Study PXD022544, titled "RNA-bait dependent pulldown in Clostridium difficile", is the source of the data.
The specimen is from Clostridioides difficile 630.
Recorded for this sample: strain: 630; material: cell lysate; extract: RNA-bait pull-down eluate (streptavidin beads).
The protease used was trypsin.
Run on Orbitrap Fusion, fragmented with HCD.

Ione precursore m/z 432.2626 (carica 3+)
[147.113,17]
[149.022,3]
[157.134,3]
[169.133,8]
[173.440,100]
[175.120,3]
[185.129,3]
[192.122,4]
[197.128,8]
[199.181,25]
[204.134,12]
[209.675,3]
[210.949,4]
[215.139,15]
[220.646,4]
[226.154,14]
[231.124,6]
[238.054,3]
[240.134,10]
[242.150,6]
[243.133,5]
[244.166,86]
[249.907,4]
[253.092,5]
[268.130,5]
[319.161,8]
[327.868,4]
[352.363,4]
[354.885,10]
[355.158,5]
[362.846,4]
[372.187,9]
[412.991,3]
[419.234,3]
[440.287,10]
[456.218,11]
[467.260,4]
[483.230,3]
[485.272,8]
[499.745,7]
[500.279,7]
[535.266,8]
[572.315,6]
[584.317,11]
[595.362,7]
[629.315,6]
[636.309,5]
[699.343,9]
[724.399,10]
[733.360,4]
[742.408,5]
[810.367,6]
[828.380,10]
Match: IEKNEKIPVPK
How sure: 0.99
Calculated mass: 1293.7656 Da
Explained intensity: 36%
Bonds covered: 6 of 10
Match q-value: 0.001
From protein: Nad dependent epimerase/dehydratase family protein (CD630_36040, Q181K7)
Precursor neutral mass: 1293.766 Da
Identified fragments: y1+ (147.11), a2+ (215.14), y4++ (220.65), y2-H2O+ (226.15), b2+ (243.13), y2+ (244.17), internal-EKN (372.19), y4+ (440.29), b4-H2O+ (467.26), b4+ (485.27), internal-KNEK (500.28), b6-H2O+ (724.40), b6+ (742.41)